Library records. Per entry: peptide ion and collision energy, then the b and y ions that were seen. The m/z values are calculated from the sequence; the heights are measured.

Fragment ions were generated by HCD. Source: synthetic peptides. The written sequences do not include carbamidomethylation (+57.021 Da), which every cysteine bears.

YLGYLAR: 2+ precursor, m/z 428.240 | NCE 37
<peaks>
692.409; 25% y6
579.325; 100% y5
522.303; 8% y4
359.240; 9% y3
334.176; 26% b3
277.155; 7% b2
246.156; 7% y2
175.119; 42% y1
</peaks>

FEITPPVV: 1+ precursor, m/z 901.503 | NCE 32
<peaks>
512.308; 3% y5
491.250; 2% b4
411.260; 100% y4
390.202; 2% b3
314.207; 12% y3
277.118; 7% b2
</peaks>

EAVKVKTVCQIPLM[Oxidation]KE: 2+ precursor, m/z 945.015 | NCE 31
<peaks>
1466.840; 4% b13
1461.780; 5% y12
1362.712; 10% y11
1256.703; 50% b11
1234.617; 8% y10
1143.619; 7% b10
1133.569; 4% y9
1034.501; 7% y8
1015.560; 4% b9
855.530; 9% b8
844.976; 3% y14++
795.441; 6% y13++
756.461; 8% b7
746.412; 8% y6
731.394; 7% y12++
655.414; 7% b6
633.328; 100% y5
536.275; 5% y4
527.319; 30% b5
428.250; 14% b4
423.191; 20% y3
300.155; 15% b3
276.155; 13% y2
201.087; 17% b2
</peaks>

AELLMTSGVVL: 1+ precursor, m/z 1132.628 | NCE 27
<peaks>
1001.534; 35% b10
902.465; 100% b9
803.397; 62% b8
746.375; 12% b7
706.380; 8% y7
659.343; 38% b6
575.340; 8% y6
558.296; 41% b5
427.255; 56% b4
314.171; 58% b3
231.170; 8% y2
201.087; 8% b2
</peaks>

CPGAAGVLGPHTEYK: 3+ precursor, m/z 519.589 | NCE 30
<peaks>
1171.611; 3% y11
1100.573; 11% y10
1043.552; 6% y9
944.484; 58% y8
831.400; 100% y7
783.382; 3% b9
774.378; 46% y6
726.360; 3% b8
698.865; 36% y14++
677.325; 16% y5
650.338; 48% y13++
624.296; 19% b13++
621.828; 19% y12++
613.276; 44% b7
586.309; 55% y11++
550.790; 43% y10++
540.266; 23% y4
514.208; 19% b6
509.250; 4% b11++
472.745; 46% y8++
457.186; 10% b5
439.219; 4% y3
416.203; 35% y7++
387.693; 31% y6++
386.149; 17% b4
339.166; 9% y5++
315.112; 29% b3
310.176; 76% y2
258.091; 17% b2
147.113; 35% y1
</peaks>

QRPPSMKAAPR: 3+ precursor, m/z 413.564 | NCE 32
<peaks>
954.519; 1% y9
857.466; 2% y8
760.413; 4% y7
697.345; 16% b6
673.381; 6% y6
566.305; 24% b5
555.814; 2% y10++
542.341; 29% y5
484.261; 3% b9++
477.763; 8% y9++
448.742; 3% b8++
429.237; 4% y8++
414.246; 100% y4
382.220; 5% b3
380.710; 2% y7++
343.209; 20% y3
337.194; 2% y6++
285.167; 17% b2
283.656; 2% b5++
272.172; 15% y2
271.674; 7% y5++
240.140; 2% b4++
191.614; 2% b3++
175.119; 12% y1
</peaks>

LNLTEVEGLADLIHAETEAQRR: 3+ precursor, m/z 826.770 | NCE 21
<peaks>
1183.109; 3% y21++
1126.088; 34% y20++
1069.545; 86% y19++
1040.562; 1% b10
1019.022; 62% y18++
1010.515; 4% b19++
969.525; 5% b9
954.500; 80% y17++
904.966; 100% y16++
856.441; 4% b8
840.445; 96% y15++
811.934; 16% y14++
799.420; 16% b7
755.392; 35% y13++
719.873; 13% y12++
670.377; 17% b6
662.360; 6% y11++
605.818; 2% y10++
571.309; 17% b5
549.276; 3% y9++
480.746; 2% y8++
442.266; 20% b4
341.218; 31% b3
228.134; 58% b2
</peaks>

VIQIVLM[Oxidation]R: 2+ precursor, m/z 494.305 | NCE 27
<peaks>
888.534; 4% y7
775.449; 100% y6
647.391; 69% y5
553.371; 3% b5
534.307; 52% y4
454.302; 9% b4
444.770; 10% y7++
435.238; 34% y3
388.228; 17% y6++
341.218; 46% b3
322.154; 13% y2
267.657; 9% y4++
213.160; 49% b2
175.119; 5% y1
</peaks>

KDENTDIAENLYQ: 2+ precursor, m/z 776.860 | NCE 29
<peaks>
1406.643; 8% b12
1243.580; 35% b11
1130.496; 33% b10
1016.453; 18% b9
887.411; 22% b8
816.373; 32% b7
737.346; 3% y6
622.294; 21% b11++
588.262; 5% b5
565.752; 13% b10++
537.267; 3% y4
508.730; 4% b9++
444.209; 7% b8++
423.224; 3% y3
310.140; 78% y2
244.129; 3% b2
147.076; 100% y1
</peaks>

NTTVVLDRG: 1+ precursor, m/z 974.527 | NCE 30
<peaks>
899.495; 17% b8
559.320; 8% y5
515.282; 13% b5
416.214; 28% b4
347.167; 10% y3
317.146; 9% b3
232.140; 100% y2
216.098; 9% b2
</peaks>

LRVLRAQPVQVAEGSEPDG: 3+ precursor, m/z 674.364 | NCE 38
<peaks>
867.487; 25% b16++
802.965; 17% b15++
759.449; 21% b14++
730.938; 28% b13++
666.417; 25% b12++
630.899; 19% b11++
581.364; 32% b10++
517.335; 9% b9++
419.275; 6% b7++
288.119; 100% y3
270.192; 4% b2
191.066; 8% y2
</peaks>

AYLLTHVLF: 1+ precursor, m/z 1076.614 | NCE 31
<peaks>
911.535; 28% b8
798.451; 100% b7
699.382; 64% b6
562.324; 18% b5
515.298; 24% y4
461.276; 13% b4
348.192; 35% b3
235.108; 16% b2
</peaks>

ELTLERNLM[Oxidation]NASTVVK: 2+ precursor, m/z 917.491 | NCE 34
<peaks>
1687.868; 4% b15
1588.800; 10% b14
1489.732; 9% b13
1388.684; 6% b12
1301.652; 10% b11
1230.615; 10% b10
1116.572; 20% b9
978.529; 2% y9
969.536; 27% b8
865.445; 2% y8
856.452; 11% b7
852.969; 4% y15++
796.427; 4% y14++
745.903; 4% y13++
745.369; 2% b13++
742.409; 10% b6
718.409; 6% y7
694.846; 4% b12++
651.330; 59% b11++
624.840; 2% y11++
615.811; 28% b10++
604.366; 6% y6
586.308; 6% b5
558.790; 10% b9++
533.329; 13% y5
485.272; 5% b8++
457.266; 4% b4
446.297; 20% y4
345.250; 24% y3
344.182; 21% b3
246.181; 100% y2
243.134; 27% b2
147.113; 78% y1
</peaks>